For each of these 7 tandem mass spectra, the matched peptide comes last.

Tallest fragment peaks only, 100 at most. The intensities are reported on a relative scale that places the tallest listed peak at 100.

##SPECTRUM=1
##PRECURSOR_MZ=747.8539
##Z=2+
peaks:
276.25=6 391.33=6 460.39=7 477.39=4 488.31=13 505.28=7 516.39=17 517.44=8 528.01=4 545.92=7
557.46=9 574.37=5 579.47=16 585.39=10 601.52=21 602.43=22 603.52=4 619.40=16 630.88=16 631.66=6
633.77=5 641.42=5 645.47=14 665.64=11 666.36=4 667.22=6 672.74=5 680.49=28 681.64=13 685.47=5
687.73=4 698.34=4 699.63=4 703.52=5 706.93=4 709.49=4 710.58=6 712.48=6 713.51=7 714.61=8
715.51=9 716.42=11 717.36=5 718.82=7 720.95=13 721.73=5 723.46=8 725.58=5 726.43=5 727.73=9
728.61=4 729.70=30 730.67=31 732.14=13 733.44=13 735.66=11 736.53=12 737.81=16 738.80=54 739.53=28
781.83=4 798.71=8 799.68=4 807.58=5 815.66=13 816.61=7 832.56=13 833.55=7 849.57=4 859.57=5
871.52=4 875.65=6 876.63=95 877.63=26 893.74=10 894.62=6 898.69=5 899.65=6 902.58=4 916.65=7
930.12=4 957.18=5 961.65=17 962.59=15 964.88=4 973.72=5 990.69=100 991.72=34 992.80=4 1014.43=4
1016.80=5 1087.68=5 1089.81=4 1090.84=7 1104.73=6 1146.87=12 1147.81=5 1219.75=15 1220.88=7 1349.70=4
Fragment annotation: 276.25 is y2 +TR, 391.33 is y3 +D, 579.47 is y5 +GM, 680.49 is y6 +T, 876.63 is y8 +PV, 990.69 is y9 +N, 1089.81 is y10 +V, 1146.87 is y11 +G, 619.40 is b6, 716.42 is b7 +P, 815.66 is b8 +V, 916.65 is b9 +T, 973.72 is b10 +G, 1104.73 is b11 +M, 1219.75 is b12 +D, 859.57 is y8-NH3, 488.31 is b5-NH3, 601.52 is b6-H2O, 602.43 is b6-NH3, 898.69 is b9-H2O, 899.65 is b9-NH3, 1087.68 is b11-NH3, 477.39 is a5, 738.80 is precursor-H2O 2+, 603.52 is b6-NH3 isotope, 681.64 is y6 isotope, 717.36 is b7 isotope, 816.61 is b8 isotope, 877.63 is y8 isotope, 991.72 is y9 isotope, 1147.81 is y11 isotope, 1220.88 is b12 isotope
Leading candidate: YANGVNPVTGMDTR
Est. probability: 0.99
Calculated mass: 1493.6933 Da | Explained intensity: 50% | Measured neutral mass: 1493.693 Da

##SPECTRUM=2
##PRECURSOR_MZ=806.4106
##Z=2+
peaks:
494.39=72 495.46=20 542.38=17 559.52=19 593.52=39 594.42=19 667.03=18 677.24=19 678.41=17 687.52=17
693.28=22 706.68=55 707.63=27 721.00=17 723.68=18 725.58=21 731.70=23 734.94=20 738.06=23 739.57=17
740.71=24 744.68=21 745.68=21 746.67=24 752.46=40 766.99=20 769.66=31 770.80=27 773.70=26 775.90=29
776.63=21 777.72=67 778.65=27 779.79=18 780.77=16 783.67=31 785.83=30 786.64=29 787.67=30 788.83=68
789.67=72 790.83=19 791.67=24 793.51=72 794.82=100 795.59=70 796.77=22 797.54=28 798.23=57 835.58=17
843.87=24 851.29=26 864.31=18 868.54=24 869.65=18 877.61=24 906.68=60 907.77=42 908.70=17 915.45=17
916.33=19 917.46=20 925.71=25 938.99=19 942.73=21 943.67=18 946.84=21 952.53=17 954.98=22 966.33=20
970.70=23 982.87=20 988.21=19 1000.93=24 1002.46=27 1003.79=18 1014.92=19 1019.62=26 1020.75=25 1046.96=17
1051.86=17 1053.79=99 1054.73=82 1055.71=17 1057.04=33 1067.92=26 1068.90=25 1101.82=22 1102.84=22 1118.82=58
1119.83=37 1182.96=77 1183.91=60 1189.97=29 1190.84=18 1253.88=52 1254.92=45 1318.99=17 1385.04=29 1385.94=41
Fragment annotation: 494.39 is y4, 593.52 is y5 +V, 706.68 is y6 +L, 777.72 is y7 +A, 906.68 is y8 +E, 1053.79 is y9 +F, 1182.96 is y10 +E, 1253.88 is y11 +A, 1385.04 is y12 +M, 693.28 is y12 2+, 559.52 is b5, 835.58 is b7 +FE, 1118.82 is b10 +ALV, 542.38 is b5-NH3, 1101.82 is b10-NH3, 797.54 is precursor-H2O 2+, 495.46 is y4 isotope, 594.42 is y5 isotope, 707.63 is y6 isotope, 778.65 is y7 isotope, 907.77 is y8 isotope, 1054.73 is y9 isotope, 1119.83 is b10 isotope, 1183.91 is y10 isotope, 1254.92 is y11 isotope
Leading candidate: LNMAEFEALVAEFK
Est. probability: 0.99
Calculated mass: 1610.8014 Da | Explained intensity: 35% | Measured neutral mass: 1610.807 Da

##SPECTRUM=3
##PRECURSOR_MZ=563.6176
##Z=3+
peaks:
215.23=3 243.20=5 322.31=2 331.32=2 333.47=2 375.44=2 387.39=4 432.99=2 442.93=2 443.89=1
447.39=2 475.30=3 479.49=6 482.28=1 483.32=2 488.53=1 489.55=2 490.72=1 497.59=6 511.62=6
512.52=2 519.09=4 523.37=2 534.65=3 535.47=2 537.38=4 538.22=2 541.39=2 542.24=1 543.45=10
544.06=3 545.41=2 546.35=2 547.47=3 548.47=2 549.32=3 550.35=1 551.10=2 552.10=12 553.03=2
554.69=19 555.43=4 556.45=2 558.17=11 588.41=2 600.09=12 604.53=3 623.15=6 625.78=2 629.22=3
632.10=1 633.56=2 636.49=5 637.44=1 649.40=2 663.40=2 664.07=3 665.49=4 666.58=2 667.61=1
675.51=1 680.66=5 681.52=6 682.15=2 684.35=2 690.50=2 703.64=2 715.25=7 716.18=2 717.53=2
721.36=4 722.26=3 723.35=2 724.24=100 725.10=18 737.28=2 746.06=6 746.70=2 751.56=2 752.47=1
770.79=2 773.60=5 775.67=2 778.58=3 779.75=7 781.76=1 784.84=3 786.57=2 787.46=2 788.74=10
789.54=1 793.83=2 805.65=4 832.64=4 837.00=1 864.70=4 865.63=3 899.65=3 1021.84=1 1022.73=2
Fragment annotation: 483.32 is y4, 717.53 is y6 +YA, 432.99 is y7 2+ +F, 724.24 is y13 2+, 788.74 is y14 2+ +E, 243.20 is b2 +LE, 215.23 is a2
Leading candidate: LESDLPGLFYAGNHR
Est. probability: 0.99
Calculated mass: 1687.8318 Da | Explained intensity: 28% | Measured neutral mass: 1687.831 Da

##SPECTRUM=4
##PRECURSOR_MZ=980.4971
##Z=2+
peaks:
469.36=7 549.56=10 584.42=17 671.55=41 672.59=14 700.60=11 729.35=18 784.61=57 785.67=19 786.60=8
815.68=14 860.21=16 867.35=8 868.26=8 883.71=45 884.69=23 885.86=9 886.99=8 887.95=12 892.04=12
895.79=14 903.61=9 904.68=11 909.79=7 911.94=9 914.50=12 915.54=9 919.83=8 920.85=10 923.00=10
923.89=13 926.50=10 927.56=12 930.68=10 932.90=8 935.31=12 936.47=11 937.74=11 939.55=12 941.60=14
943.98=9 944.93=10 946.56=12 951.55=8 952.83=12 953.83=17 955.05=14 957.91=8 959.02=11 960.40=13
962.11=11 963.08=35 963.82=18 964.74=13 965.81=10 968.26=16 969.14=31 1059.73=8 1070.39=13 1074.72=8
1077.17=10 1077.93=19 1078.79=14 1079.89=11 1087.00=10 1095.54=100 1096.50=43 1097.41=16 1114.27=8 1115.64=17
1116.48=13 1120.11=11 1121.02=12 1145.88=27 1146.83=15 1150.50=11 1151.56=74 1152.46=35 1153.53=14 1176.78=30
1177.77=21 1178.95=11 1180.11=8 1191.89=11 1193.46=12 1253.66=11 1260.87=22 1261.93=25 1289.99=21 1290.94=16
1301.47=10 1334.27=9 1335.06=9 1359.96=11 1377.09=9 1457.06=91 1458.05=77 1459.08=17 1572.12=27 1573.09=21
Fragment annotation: 469.36 is y3 +FFR, 671.55 is y5 +SD, 784.61 is y6 +L, 883.71 is y7 +V, 1145.88 is y9 +YV, 1260.87 is y10 +D, 1359.96 is y11 +V, 1457.06 is y12 +P, 729.35 is y12 2+, 1572.12 is y13 +D, 860.21 is y14 2+ +F, 895.79 is y15 2+ +A, 700.60 is b7, 815.68 is b8 +D, 1176.78 is b11 +YVV, 1289.99 is b12 +L, 1059.73 is b10-H2O, 785.67 is y6 isotope, 884.69 is y7 isotope, 1146.83 is y9 isotope, 1177.77 is b11 isotope, 1290.94 is b12 isotope, 1458.05 is y12 isotope, 1573.09 is y13 isotope
Leading candidate: GLAFDPVDYVVLSDFFR
Est. probability: 0.99
Calculated mass: 1958.9778 Da | Explained intensity: 37% | Measured neutral mass: 1958.980 Da

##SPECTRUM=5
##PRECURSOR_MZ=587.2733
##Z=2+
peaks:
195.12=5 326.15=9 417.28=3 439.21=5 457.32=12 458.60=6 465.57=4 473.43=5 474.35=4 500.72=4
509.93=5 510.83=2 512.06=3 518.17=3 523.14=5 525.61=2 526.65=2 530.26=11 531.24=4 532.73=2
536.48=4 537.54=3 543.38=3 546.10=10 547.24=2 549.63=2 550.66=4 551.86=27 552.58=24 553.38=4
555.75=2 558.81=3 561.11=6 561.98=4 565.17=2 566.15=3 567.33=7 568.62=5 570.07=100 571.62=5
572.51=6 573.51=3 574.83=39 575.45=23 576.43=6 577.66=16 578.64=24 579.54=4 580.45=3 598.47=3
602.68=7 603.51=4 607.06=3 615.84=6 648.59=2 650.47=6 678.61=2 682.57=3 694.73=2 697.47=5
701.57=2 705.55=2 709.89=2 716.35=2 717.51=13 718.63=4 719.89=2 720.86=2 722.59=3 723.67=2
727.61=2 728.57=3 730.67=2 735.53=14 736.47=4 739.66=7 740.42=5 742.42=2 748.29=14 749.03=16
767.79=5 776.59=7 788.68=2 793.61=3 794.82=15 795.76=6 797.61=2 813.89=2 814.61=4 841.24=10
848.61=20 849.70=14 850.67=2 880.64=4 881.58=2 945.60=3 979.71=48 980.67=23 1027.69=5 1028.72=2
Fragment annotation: 457.32 is y3 +YFK, 572.51 is y4 +D, 735.53 is y5 +Y, 848.61 is y6 +L, 979.71 is y7 +M, 195.12 is b2 +GH, 326.15 is b3 +M, 717.51 is b6 +LYD, 880.64 is b7 +Y, 1027.69 is b8 +F, 578.64 is precursor-H2O 2+, 573.51 is y4 isotope, 736.47 is y5 isotope, 849.70 is y6 isotope, 881.58 is b7 isotope, 980.67 is y7 isotope, 1028.72 is b8 isotope
Leading candidate: GHMLYDYFK
Est. probability: 0.99
Calculated mass: 1172.5325 Da | Explained intensity: 27% | Measured neutral mass: 1172.532 Da

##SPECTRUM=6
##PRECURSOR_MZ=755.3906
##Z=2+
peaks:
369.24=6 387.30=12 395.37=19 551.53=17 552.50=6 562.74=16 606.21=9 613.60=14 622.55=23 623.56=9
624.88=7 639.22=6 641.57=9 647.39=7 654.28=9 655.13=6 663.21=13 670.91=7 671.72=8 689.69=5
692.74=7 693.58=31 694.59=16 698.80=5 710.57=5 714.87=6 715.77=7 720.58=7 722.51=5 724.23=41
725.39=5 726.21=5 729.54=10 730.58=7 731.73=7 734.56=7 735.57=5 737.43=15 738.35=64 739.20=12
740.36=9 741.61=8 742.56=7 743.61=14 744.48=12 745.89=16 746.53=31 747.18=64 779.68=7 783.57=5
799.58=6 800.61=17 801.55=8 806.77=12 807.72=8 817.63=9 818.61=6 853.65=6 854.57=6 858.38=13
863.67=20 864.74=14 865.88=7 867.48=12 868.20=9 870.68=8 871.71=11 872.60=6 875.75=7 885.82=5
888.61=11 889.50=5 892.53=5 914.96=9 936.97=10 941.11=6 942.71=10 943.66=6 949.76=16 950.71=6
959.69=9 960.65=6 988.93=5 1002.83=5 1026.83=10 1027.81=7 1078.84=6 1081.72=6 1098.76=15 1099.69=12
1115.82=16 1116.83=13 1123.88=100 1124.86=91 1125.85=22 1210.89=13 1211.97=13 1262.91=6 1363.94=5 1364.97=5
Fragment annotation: 395.37 is y3 +FTK, 551.53 is y5 +GV, 622.55 is y6 +A, 693.58 is y7 +A, 806.77 is y8 +L, 863.67 is y9 +G, 1026.83 is y10 +Y, 1123.88 is y11 +P, 562.74 is y11 2+, 1210.89 is y12 +S, 606.21 is y12 2+, 663.21 is y13 2+ +N, 387.30 is b4, 647.39 is b6 +PY, 817.63 is b8 +GL, 888.61 is b9 +A, 959.69 is b10 +A, 1115.82 is b12 +GV, 1262.91 is b13 +F, 1363.94 is b14 +T, 369.24 is b4-H2O, 799.58 is b8-H2O, 800.61 is b8-NH3, 1098.76 is b12-NH3, 746.53 is precursor-H2O 2+, 552.50 is y5 isotope, 623.56 is y6 isotope, 694.59 is y7 isotope, 801.55 is b8-NH3 isotope, 807.72 is y8 isotope, 818.61 is b8 isotope, 864.74 is y9 isotope, 889.50 is b9 isotope, 960.65 is b10 isotope, 1027.81 is y10 isotope, 1099.69 is b12-NH3 isotope, 1116.83 is b12 isotope, 1364.97 is b14 isotope
Leading candidate: ANNSPYGLAAGVFTK
Est. probability: 0.99
Calculated mass: 1508.7623 Da | Explained intensity: 43% | Measured neutral mass: 1508.767 Da

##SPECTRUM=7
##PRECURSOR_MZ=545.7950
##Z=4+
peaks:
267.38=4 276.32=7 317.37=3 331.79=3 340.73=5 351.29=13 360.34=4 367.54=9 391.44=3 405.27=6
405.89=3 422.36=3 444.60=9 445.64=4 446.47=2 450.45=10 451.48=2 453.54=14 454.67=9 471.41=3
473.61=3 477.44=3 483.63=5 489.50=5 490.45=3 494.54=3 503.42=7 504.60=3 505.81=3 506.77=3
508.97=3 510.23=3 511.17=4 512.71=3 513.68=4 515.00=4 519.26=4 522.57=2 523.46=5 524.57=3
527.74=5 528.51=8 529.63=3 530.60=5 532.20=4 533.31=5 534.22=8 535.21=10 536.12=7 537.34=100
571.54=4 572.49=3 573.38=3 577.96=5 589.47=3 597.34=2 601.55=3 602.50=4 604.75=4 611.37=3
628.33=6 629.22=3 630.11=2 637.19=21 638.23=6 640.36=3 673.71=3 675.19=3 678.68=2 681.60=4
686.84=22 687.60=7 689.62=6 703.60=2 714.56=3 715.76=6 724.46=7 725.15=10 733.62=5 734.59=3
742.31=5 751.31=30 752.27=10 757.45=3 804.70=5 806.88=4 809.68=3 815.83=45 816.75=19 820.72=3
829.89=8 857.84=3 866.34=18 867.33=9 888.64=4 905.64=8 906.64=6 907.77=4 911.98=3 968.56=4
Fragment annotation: 367.54 is y6 2+, 637.19 is y11 2+, 686.84 is y12 2+ +V, 751.31 is y13 2+ +E, 815.83 is y14 2+ +E, 866.34 is y15 2+ +T, 351.29 is b3 +RGH, 450.45 is b4 +V, 534.22 is b5-NH3, 451.48 is b4 isotope
Leading candidate: RGHVTEEVQRPGTPLYNVK
Est. probability: 0.99
Calculated mass: 2179.1498 Da | Explained intensity: 26% | Measured neutral mass: 2179.151 Da

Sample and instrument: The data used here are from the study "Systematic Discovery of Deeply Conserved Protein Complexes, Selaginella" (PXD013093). Species sampled: Selaginella moellendorffii. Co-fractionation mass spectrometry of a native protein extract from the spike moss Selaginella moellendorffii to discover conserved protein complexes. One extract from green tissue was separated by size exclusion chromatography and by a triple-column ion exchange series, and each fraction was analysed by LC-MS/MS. Digested with trypsin. Measurements were performed with Orbitrap Fusion Lumos as the instrument. MS2 resolution: low (0.5 m/z tolerance).